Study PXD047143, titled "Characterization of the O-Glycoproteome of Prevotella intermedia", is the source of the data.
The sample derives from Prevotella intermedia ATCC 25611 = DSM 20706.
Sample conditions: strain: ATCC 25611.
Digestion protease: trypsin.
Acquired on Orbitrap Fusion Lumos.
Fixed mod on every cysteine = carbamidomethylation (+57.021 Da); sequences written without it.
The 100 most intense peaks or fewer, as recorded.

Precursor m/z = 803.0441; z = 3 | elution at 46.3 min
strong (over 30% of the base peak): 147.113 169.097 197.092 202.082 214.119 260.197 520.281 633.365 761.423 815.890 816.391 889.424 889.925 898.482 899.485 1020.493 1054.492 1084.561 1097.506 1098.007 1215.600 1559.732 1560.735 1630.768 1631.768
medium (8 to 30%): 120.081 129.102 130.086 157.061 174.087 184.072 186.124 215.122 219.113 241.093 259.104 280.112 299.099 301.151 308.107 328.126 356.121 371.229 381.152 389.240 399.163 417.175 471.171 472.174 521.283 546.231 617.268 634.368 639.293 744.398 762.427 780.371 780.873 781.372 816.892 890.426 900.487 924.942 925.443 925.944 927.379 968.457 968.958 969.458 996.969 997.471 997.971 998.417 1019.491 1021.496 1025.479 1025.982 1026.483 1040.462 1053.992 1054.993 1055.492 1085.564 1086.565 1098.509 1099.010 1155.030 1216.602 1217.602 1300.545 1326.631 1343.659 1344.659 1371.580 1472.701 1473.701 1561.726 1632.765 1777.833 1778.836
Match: VNSGGGSAFASEQMWHQIMELK (99%)
PTMs: none
Precursor error: +0.3 ppm
Precursor neutral mass: 2406.110 Da
Order taken from the database: V1-N2
Interpreted peaks:
imm. F	120.08
y1-H2O	129.10
y1-NH3	130.09
y1	147.11
NS-CO internal	174.09
NS-H2O internal	184.07
a2	186.12
b2-NH3	197.09
NS internal	202.08
b2	214.12
b2 13C	215.12
AF internal	219.11
NSG-H2O internal	241.09
NSG internal	259.10
y2	260.20
b3	301.15
y3-H2O	371.23
y3	389.24
y4	520.28
y4 13C	521.28
y5	633.37
y5 13C	634.37
y6-NH3	744.40
y6	761.42
y6 13C	762.43
y12(2+)	780.37
y12(2+) 13C	780.87
y12(2+) 13C2	781.37
y13(2+)	815.89
y13(2+) 13C	816.39
y13(2+) 13C2	816.89
y14(2+)	889.42
y14(2+) 13C	889.93
y14(2+) 13C2	890.43
y7	898.48
y7 13C	899.49
y7 13C2	900.49
y15(2+)	924.94
y15(2+) 13C	925.44
y15(2+) 13C2	925.94
y16(2+)	968.46
y16(2+) 13C	968.96
y16(2+) 13C2	969.46
y17(2+)	996.97
y17(2+) 13C	997.47
y17(2+) 13C2	997.97
y18(2+)	1025.48
y18(2+) 13C	1025.98
y18(2+) 13C2	1026.48
y19(2+)	1053.99
y19(2+) 13C	1054.49
y19(2+) 13C2	1054.99
y19(2+) 13C3	1055.49
y8	1084.56
y8 13C	1085.56
y8 13C2	1086.57
y20(2+)	1097.51
y20(2+) 13C	1098.01
y20(2+) 13C2	1098.51
y20(2+) 13C3	1099.01
y9	1215.60
y9 13C	1216.60
y9 13C2	1217.60
y10-NH3	1326.63
y10	1343.66
y10 13C	1344.66
y11	1472.70
y11 13C	1473.70
y12	1559.73
y12 13C	1560.74
y12 13C2	1561.73
y13	1630.77
y13 13C	1631.77
y13 13C2	1632.77
y14	1777.83
y14 13C	1778.84